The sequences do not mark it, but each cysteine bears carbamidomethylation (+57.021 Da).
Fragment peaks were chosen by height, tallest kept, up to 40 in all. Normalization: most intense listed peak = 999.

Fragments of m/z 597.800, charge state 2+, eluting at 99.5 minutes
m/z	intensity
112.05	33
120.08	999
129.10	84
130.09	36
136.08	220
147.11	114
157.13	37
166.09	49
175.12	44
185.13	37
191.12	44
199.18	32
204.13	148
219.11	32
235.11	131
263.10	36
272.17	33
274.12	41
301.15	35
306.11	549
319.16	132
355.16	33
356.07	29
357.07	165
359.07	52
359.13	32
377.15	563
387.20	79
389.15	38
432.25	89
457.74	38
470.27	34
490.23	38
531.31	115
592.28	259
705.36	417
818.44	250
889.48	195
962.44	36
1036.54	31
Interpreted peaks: F immonium (120.08) | y1-H2O (129.10) | y1-NH3 (130.09) | y1 (147.11) | internal AL-CO (157.13) | internal AL (185.13) | internal FA-CO (191.12) | y2 (204.13) | internal FA (219.11) | internal LC (274.12) | y3-H2O (301.15) | b2 (306.11) | y3 (319.16) | b3-H2O (359.13) | b3 (377.15) | internal LLC (387.20) | internal CLD (389.15) | y4 (432.25) | b4 (490.23) | y5 (592.28) | y6 (705.36) | y7 (818.44) | y8 (889.48) | y9 (1036.54)
Suggested sequence: (carb)-DFALLCLDGK (confidence 90%)
Modified residues: carbamylation on the N-terminus; Monoisotopic mass: 1193.5751 Da; Intensity explained: 80%; Bond coverage: 9 of 9; Source protein: Lactotransferrin (LTF, P02788); Residues: 589-598; Species: Homo sapiens; Neutral mass: 1193.585 Da; Residues the ladder does not order: none

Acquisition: Organism of origin: Homo sapiens. Recorded for this sample: method: Q Exactive. For these spectra the fragmentation method was HCD.